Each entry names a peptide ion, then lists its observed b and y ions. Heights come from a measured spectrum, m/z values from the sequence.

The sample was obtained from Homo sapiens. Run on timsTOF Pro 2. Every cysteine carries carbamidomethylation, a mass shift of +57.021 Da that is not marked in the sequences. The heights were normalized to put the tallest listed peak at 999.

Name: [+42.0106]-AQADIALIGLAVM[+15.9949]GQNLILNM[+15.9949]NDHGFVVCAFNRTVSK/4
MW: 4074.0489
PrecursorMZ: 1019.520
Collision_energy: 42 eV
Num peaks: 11
242.114 854 b2
426.240 743 y7++
428.178 845 b4
541.262 640 b5
612.299 760 b6
640.843 606 y11++
725.383 478 b7
838.467 717 b8
895.488 470 b9
1113.033 615 y19++
1449.196 999 y25++

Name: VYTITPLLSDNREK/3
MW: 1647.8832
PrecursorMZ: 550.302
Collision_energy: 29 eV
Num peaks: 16
263.139 335 b2
431.225 361 y7++
487.767 410 y8++
536.293 999 y9++
546.299 118 y4
586.817 701 y10++
643.359 266 y11++
661.326 193 y5
675.371 222 b6
693.883 338 y12++
748.358 488 y6
775.415 300 y13++
861.442 225 y7
974.527 121 y8
1071.579 456 y9
1172.627 101 y10

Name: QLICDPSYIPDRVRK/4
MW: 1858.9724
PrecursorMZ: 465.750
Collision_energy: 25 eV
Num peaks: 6
385.735 999 y6++
442.277 760 y7++
523.809 793 y8++
567.325 638 y9++
615.851 400 y10++
630.292 284 b5

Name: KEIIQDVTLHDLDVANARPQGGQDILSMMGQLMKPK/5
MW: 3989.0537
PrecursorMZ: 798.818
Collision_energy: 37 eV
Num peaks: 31
371.229 431 b3
372.261 505 y3
401.236 69 y7++
464.261 505 b8++
466.756 477 y8++
484.313 448 b4
503.301 557 y4
532.277 999 y9++
575.793 700 y10++
612.372 454 b5
616.385 126 y5
646.846 562 b11++
688.877 695 y12++
727.398 368 b6
744.444 63 y6
801.465 551 y7
810.436 827 b14++
845.954 488 b15++
867.441 482 y16++
927.515 568 b8
932.506 436 y8
1016.545 586 b18++
1040.599 293 b9
1063.546 310 y9
1150.578 930 y10
1150.587 356 y21++
1235.640 511 y23++
1263.662 63 y11
1293.153 626 y24++
1307.665 568 b24++
1420.749 511 b26++

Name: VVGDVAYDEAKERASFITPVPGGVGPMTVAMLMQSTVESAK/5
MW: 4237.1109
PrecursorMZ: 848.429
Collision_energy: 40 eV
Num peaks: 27
305.182 714 y3
371.193 584 b4
434.225 822 y4
490.740 564 y9++
533.293 625 y5
547.282 999 y10++
612.802 503 y11++
634.341 510 y6
704.361 61 b7
721.373 863 y7
819.388 313 b8
849.431 856 y8
869.426 686 b16++
925.968 829 b17++
968.981 646 y19++
976.492 449 b18++
980.472 557 y9
1025.018 632 b19++
1046.018 720 y21++
1074.552 401 b20++
1093.556 347 y10
1144.078 496 y23++
1151.589 387 b22++
1224.596 367 y11
1229.634 292 b24++
1324.678 598 y26++
1394.702 68 y13

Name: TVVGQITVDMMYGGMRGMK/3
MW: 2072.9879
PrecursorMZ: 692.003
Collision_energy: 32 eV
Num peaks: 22
201.123 380 b2
300.192 489 b3
335.175 331 y3
450.215 231 y8++
581.255 493 y10++
598.356 445 b6
638.769 633 y11++
679.338 428 y6
688.303 654 y12++
736.359 441 y7
738.827 467 y13++
795.369 724 y14++
859.398 471 y15++
887.909 999 y16++
899.423 319 y8
913.499 175 b9
937.443 995 y17++
1030.463 218 y9
1161.504 279 y10
1276.531 249 y11
1375.599 201 y12
1476.647 131 y13

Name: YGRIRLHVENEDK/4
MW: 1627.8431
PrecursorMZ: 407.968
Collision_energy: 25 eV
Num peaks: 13
262.140 623 y2
323.693 561 b5++
377.193 300 b3
380.235 542 b6++
391.182 252 y3
448.764 999 b7++
498.299 680 b8++
505.225 695 y4
562.820 485 b9++
634.268 533 y5
646.378 380 b5
759.462 357 b6
896.521 185 b7

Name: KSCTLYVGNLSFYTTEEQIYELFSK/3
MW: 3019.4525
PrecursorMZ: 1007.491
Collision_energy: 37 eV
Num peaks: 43
234.145 527 y2
381.213 866 y3
494.297 509 y4
568.792 632 b10++
590.297 944 b5
612.308 458 b11++
623.340 646 y5
685.842 362 b12++
693.843 930 y11++
744.367 399 y12++
753.360 550 b6
767.374 972 b13++
786.403 715 y6
817.898 46 b14++
825.898 394 y13++
852.428 605 b7
868.422 573 b15++
899.433 358 y14++
899.487 500 y7
909.450 128 b8
932.943 321 b16++
997.464 463 b17++
999.491 509 y16++
1023.493 252 b9
1027.546 284 y8
1061.494 486 b18++
1118.036 192 b19++
1134.557 445 y19++
1136.577 463 b10
1156.589 289 y9
1199.567 999 b20++
1216.089 435 y20++
1223.609 628 b11
1264.089 385 b21++
1285.631 220 y10
1320.630 96 b22++
1323.155 522 y22++
1370.677 142 b12
1386.679 41 y11
1394.165 435 b23++
1487.726 266 y12
1533.741 257 b13
1650.790 440 y13

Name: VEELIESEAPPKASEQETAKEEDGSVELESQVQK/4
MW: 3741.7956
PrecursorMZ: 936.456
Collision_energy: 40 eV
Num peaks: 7
471.245 885 b4
584.329 561 b5
589.330 902 y5
713.372 806 b6
718.373 719 y6
869.431 999 b16++
960.500 526 y8

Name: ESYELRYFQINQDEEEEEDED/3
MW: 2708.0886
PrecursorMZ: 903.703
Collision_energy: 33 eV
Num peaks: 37
217.082 386 b2
263.087 403 y2
378.114 230 y3
380.145 83 b3
507.157 519 y4
509.188 726 b4
608.785 436 b9++
622.272 290 b5
636.200 323 y5
665.327 503 b10++
722.349 296 b11++
765.242 340 y6
778.373 283 b6
786.378 999 b12++
843.892 313 b13++
894.285 123 y7
908.413 323 b14++
941.436 236 b7
972.934 436 b15++
1023.327 246 y8
1037.455 906 b16++
1088.505 230 b8
1100.961 430 y17++
1101.977 686 b17++
1138.354 420 y9
1166.498 316 b18++
1216.563 30 b9
1224.011 293 b19++
1266.413 203 y10
1288.533 333 b20++
1290.530 316 y20++
1329.647 130 b10
1380.456 283 y11
1493.540 363 y12
1571.749 120 b12
1621.598 186 y13
1686.776 210 b13

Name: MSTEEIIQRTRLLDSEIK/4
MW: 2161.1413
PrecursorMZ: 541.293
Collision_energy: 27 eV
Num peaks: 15
219.080 999 b2
260.197 779 y2
449.170 512 b4
476.271 991 y4
595.298 991 b10++
679.891 81 y11++
704.383 666 y6
736.433 682 y12++
792.975 260 y13++
817.467 625 y7
843.946 439 b14++
857.497 544 y14++
887.462 885 b15++
922.018 894 y15++
951.983 439 b16++

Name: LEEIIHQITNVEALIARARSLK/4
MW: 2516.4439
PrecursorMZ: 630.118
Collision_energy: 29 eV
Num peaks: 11
243.134 581 b2
372.177 475 b3
485.261 761 b4
549.859 811 y10++
598.345 164 b5
614.380 934 y11++
720.936 770 y13++
771.460 712 y14++
828.002 999 y15++
892.031 917 y16++
960.560 811 y17++